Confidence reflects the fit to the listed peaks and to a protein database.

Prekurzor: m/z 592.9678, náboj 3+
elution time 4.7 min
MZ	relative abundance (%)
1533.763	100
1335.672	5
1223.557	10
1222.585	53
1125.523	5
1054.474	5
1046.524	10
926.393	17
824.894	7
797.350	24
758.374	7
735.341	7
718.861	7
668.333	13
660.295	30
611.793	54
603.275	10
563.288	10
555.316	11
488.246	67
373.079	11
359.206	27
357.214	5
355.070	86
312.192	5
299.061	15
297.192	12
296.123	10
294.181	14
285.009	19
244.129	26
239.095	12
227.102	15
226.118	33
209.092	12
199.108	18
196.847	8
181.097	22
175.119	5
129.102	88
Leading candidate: KDPTLPAKEHGN(deam)EPSR (near certain)
PTMs: deamidation on N12 | Elemental formula: C75H121N23O27 | Monoisotopic mass: 1775.8802 Da | Precursor error: +0.8 ppm | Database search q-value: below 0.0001 | Protein match: Uncharacterized protein (SMACR_05766, A0A8S8ZQQ4) | Location: 103-118 | Protein's organism: Sordaria macrospora | Precursor neutral mass: 1775.882 Da
Fragment annotation: 1533.76 -> y14+, 488.25 -> y4+, 611.79 -> y11++, 1222.59 -> y11+, 226.12 -> b2-H2O+, 660.30 -> y6+, 359.21 -> y3+, 244.13 -> b2+, 797.35 -> y7+, 181.10 -> internal-PT-H2O, 199.11 -> internal-PT, 926.39 -> y8+, 227.10 -> b2-NH3+, 294.18 -> internal-PTL-H2O, 668.33 -> y12++, 297.19 -> internal-PAK, 555.32 -> b5+, 603.28 -> y5+, 718.86 -> y13++, 758.37 -> b14++, 824.89 -> y15++, 312.19 -> internal-PTL, 1125.52 -> y10+, 175.12 -> y1+, 1335.67 -> y12+, 1054.47 -> y9+

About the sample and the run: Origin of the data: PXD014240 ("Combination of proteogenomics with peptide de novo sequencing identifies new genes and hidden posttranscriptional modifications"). This sample is of Sordaria macrospora origin. The digesting enzyme was trypsin.